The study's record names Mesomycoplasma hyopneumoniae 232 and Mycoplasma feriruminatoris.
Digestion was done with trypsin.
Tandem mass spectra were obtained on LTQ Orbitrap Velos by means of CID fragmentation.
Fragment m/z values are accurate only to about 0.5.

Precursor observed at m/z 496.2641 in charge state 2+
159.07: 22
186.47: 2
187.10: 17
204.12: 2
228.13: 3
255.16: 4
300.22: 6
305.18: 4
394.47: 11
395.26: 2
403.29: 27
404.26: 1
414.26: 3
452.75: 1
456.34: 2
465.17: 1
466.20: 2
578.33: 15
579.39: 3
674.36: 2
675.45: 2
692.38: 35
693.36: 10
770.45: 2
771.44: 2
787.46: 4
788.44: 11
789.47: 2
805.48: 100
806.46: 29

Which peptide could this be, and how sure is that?
SVLNSWTGK, probability 99%

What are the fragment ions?
b2+ at 187.10 | y2+ at 204.12 | b3+ at 300.22 | y3+ at 305.18 | y7-H2O++ at 394.47 | y7++ at 403.29 | b4+ at 414.26 | y5+ at 578.33 | y5+ isotope at 579.39 | y6-H2O+ at 674.36 | y6+ at 692.38 | y6+ isotope at 693.36 | b7-H2O+ at 770.45 | b7-NH3+ at 771.44 | y7-H2O+ at 787.46 | b7+ at 788.44 | b7+ isotope at 789.47 | y7+ at 805.48 | y7+ isotope at 806.46

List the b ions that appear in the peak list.
b2, b3, b4 and b7.